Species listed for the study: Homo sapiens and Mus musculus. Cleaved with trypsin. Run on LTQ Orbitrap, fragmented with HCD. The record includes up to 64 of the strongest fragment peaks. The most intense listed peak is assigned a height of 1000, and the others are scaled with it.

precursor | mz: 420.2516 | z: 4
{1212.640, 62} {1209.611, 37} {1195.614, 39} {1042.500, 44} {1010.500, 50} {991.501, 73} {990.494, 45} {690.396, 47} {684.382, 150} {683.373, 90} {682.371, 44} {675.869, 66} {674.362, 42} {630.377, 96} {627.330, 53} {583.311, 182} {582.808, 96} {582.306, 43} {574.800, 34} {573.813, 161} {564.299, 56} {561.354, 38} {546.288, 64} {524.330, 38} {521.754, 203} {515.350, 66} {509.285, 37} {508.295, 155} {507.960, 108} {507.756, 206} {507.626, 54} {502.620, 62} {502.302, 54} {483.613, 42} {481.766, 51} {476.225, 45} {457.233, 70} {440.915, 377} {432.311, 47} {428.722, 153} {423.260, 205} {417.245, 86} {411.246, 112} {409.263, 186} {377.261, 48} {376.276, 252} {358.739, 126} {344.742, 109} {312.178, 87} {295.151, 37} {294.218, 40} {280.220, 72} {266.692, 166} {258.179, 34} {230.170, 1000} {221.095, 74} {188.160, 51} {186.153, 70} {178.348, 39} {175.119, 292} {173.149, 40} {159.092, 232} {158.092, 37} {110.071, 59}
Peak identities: 159.092 immonium W, 230.170 cleaved tag, 258.179 y2-NH3^2, 266.692 y2^2, 294.218 b1^2, 358.739 b2^2, 376.276 y1, 417.245 y4^2, 423.260 b3^2, 481.766 y5^2, 515.350 y2-NH3, 546.288 y6^2, 573.813 b5^2, 630.377 y3-NH3
Ranked matches:
- [TMT6plex]-K[TMT6plex]EEWDRK[TMT6plex]: 0.99
Modifications: a TMT 6/10/11-plex tag on the N-terminus, a TMT 6/10/11-plex tag on K1 and a TMT 6/10/11-plex tag on K7
Calculated monoisotopic mass: 1676.9818 Da
Share of listed intensity explained: 38%
Bond coverage: 5 of 6
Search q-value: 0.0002
Neutral mass: 1676.977 Da
Order not shown by the fragments: W4-D5